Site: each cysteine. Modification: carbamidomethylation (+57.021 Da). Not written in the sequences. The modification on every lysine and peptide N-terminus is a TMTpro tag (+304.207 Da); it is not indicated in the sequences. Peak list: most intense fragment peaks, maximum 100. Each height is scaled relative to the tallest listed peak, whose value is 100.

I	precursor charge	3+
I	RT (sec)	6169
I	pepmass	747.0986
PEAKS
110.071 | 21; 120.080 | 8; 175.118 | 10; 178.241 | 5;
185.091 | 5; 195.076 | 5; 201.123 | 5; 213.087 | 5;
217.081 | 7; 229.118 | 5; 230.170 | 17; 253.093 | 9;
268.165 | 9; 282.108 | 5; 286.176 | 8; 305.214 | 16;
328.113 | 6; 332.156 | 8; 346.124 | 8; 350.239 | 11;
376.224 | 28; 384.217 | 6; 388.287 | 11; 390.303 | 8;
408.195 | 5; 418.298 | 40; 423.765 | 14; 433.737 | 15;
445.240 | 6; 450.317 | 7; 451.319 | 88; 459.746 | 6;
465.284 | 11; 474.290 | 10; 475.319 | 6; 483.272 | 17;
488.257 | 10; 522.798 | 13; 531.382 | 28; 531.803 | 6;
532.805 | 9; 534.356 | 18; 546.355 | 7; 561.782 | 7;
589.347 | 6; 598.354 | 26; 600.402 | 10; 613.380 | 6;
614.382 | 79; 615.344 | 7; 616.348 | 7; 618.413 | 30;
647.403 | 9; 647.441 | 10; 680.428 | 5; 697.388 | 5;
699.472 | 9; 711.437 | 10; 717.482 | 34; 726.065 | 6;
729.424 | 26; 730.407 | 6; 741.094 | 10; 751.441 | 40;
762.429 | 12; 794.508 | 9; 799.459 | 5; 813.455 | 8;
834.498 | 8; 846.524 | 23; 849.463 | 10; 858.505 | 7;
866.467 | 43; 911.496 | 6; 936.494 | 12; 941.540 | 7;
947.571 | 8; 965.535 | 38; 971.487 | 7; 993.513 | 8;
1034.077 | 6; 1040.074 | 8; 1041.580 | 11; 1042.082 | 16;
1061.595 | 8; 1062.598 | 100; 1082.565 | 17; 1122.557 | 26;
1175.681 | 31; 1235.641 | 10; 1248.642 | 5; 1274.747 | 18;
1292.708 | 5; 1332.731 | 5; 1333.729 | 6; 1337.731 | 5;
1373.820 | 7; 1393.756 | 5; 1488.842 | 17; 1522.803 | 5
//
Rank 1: LISVETDIVVDHYK
Estimated confidence: almost certain, 99%
Calculated mass: 2238.2757 Da | Precursor error: -0.8 ppm | Matched intensity: 60% | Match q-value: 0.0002 | Source protein: Heat shock protein 75 kDa, mitochondrial (TRAP1, Q12931) | Location: 547-560 | Organism: Homo sapiens | Residues the ladder does not order: none
Peak identities:
* 110.071 = imm H
* 201.123 = internal-IS
* 217.081 = internal-TD
* 229.118 = internal-VE
* 253.093 = internal-DH
* 305.214 = whole tag
* 328.113 = internal-ETD-H2O
* 346.124 = internal-ETD
* 376.224 = y3++
* 390.303 = a1+
* 418.298 = b1+
* 433.737 = y4++
* 451.319 = y1+
* 483.272 = y5++
* 531.382 = b2+
* 532.805 = y6++
* 589.347 = y7++
* 600.402 = b3-H2O+
* 614.382 = y2+
* 618.413 = b3+
* 697.388 = y9++
* 699.472 = b4-H2O+
* 717.482 = b4+
* 741.094 = p-H2O+++
* 751.441 = y3+
* 813.455 = b12++
* 846.524 = b5+
* 866.467 = y4+
* 911.496 = y13++
* 947.571 = b6+
* 965.535 = y5+
* 1062.598 = b7+
* 1175.681 = b8+
* 1274.747 = b9+
* 1292.708 = y8+
* 1373.820 = b10+
* 1393.756 = y9+
* 1488.842 = b11+
* 1522.803 = y10+

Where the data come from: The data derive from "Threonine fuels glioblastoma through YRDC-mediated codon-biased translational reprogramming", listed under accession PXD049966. Organism: Homo sapiens. Conditions of this sample: strain: GSC456; material: glioblastoma stem cells; health: glioblastoma; fraction: 04. Protease: trypsin. The mass spectrometer used was Orbitrap Fusion Lumos, with HCD as the fragmentation method.